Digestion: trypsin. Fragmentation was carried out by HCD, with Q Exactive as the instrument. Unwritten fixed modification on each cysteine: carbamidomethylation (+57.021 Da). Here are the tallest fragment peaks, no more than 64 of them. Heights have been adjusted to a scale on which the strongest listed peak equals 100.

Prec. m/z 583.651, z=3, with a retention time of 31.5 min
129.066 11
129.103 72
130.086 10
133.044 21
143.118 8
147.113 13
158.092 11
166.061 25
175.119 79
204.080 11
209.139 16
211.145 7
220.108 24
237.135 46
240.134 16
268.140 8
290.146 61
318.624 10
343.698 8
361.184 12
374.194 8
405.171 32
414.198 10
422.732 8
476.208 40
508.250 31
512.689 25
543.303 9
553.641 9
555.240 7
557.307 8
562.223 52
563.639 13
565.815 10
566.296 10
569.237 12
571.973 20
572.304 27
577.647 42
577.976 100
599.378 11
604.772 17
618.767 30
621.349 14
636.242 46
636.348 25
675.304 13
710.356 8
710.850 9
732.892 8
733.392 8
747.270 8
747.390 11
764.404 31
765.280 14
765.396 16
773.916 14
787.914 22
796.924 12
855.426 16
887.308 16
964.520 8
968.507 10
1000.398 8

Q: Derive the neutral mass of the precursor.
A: By the relation M = (m/z − 1.00728) × 3, M is 1747.931 Da.

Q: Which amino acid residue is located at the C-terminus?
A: R (arginine).

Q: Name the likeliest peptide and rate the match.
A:
- QRLRCASIQKFGER | very strong

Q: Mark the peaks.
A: 175.12 -> y1 | 361.18 -> y3 | 508.25 -> y4 | 636.35 -> y5 | 764.40 -> y6 | 964.52 -> y8 | 732.89 -> y12++ | 557.31 -> b9++ | 621.35 -> b10++ | 787.91 -> b13++ | 158.09 -> y1-NH3 | 374.19 -> y6-NH3++ | 268.14 -> b2-NH3 | 855.43 -> b7-NH3 | 968.51 -> b8-NH3 | 577.65 -> p-H2O+++ | 577.98 -> p-NH3+++ | 133.04 -> immonium C(cam) | 733.39 -> y12++ isotope

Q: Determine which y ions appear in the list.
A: y1, y3, y4, y5, y6, y8 and y12.

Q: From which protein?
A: Albumin (ALB, P02769), residues 219 to 232.